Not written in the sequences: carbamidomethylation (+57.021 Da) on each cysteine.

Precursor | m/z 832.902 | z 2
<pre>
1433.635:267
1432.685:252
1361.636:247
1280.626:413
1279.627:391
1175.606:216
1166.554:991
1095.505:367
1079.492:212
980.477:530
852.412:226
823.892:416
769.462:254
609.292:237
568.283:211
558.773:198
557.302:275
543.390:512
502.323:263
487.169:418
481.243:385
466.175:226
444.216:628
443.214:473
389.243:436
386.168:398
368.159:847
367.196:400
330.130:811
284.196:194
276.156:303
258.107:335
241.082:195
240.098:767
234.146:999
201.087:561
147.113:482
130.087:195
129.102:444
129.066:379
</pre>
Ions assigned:
* 129.102 = y1-H2O
* 130.087 = y1-NH3
* 147.113 = y1
* 234.146 = y2
* 240.098 = b2-H2O
* 241.082 = b2-NH3
* 258.107 = b2
* 368.159 = b3-H2O
* 386.168 = b3
* 481.243 = b4-H2O
* 568.283 = b10-H2O^2
* 609.292 = y5
* 823.892 = parent-H2O^2
* 852.412 = y7
* 980.477 = y8
* 1095.505 = y9
* 1166.554 = y10
* 1279.627 = y11
* 1280.626 = y11 iso1
Top hit: EQQLADQSRPYDSK
Estimated probability: 99%
Runners-up: none close
Modifications: none; Monoisotopic mass: 1663.7802 Da; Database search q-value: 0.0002; Precursor neutral mass: 1663.789 Da; Order not shown by the fragments: E1-Q2, S8-R9, P10-D12

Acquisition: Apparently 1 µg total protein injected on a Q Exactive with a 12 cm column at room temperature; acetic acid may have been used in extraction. Cleavage enzyme: trypsin. Precursor fragmentation: HCD.